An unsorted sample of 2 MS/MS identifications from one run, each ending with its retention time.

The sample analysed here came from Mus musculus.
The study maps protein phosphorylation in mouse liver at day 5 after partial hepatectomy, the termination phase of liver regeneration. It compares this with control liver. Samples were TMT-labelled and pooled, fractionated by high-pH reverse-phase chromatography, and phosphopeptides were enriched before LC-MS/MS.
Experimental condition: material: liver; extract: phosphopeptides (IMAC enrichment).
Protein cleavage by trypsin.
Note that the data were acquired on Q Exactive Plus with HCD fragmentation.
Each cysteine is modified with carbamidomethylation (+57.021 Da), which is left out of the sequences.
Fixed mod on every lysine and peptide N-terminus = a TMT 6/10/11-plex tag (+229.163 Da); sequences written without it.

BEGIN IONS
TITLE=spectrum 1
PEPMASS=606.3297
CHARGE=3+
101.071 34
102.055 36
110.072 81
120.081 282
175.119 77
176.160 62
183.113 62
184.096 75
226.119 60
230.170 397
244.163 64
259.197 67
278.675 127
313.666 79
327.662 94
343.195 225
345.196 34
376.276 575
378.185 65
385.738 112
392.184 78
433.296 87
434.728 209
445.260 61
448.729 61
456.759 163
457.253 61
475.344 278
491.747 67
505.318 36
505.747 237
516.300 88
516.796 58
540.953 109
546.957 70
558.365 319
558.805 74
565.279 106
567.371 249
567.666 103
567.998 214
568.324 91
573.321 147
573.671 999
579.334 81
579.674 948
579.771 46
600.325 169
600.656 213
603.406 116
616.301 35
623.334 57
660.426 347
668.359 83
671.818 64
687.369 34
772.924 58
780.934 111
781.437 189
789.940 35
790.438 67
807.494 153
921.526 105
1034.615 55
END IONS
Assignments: 376.276 y1+, 475.344 y2+, 603.406 y3+, 660.426 y4+, 807.494 y5+, 921.526 y6+, 1034.615 y7+, 244.163 b2++, 327.662 b3++, 392.184 b4++, 448.729 b5++, 505.747 b6++, 671.818 b9++, 278.675 b3-H3PO4++, 343.195 b4-H3PO4++, 456.759 b6-H3PO4++, 558.805 b8-H3PO4++, 573.671 precursor-H3PO4+++, 600.325 precursor-H2O+++, 600.656 precursor-NH3+++, 101.071 imm Q, 102.055 imm E, 120.081 imm F, 230.170 tag ion
Sequence: TRS[Phospho]EINFGQVK
Certainty: 0.90
Competing matches: T[Phospho]RSEINFGQVK (prob. 0.10)
Positional isomers that this scan does not fully resolve.
Elution time: 43.6 minutes

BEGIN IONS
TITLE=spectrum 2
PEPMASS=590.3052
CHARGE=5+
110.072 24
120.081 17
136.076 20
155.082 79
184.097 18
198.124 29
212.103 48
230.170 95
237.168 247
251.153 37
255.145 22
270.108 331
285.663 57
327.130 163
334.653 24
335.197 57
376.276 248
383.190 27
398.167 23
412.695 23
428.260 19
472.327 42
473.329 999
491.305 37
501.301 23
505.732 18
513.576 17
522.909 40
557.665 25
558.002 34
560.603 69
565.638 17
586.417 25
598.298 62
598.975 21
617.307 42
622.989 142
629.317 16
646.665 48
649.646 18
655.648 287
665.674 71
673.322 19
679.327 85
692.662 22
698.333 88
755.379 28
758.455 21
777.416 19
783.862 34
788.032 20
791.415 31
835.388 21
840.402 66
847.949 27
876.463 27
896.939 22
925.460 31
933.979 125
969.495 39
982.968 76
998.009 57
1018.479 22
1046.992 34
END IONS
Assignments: 376.276 y1+, 473.329 y2+, 237.168 y2++, 586.417 y3+, 758.455 y5+, 428.260 y6++, 501.301 b2+, 251.153 b2++, 334.653 b3++, 412.695 b5++, 505.732 b7++, 783.862 b12++, 522.909 b12+++, 840.402 b13++, 560.603 b13+++, 896.939 b14++, 598.298 b14+++, 925.460 b15++, 617.307 b15+++, 982.968 b16++, 655.648 b16+++, 1018.479 b17++, 679.327 b17+++, 1046.992 b18++, 698.333 b18+++, 788.032 b21+++, 285.663 b3-H3PO4++, 335.197 b4-H3PO4++, 969.495 b8-H3PO4+, 791.415 b13-H3PO4++, 847.949 b14-H3PO4++, 876.463 b15-H3PO4++, 933.979 b16-H3PO4++, 998.009 b18-H3PO4++, 155.082 internal GP, 212.103 internal GPG, 270.108 internal PGD, 327.130 internal GPGD, 383.190 internal PGDL, 230.170 tag ion
Sequence: RDS[Phospho]VGGEGDREVLLGDAGPGDLPK
Certainty: 0.99
Elution time: 47.0 minutes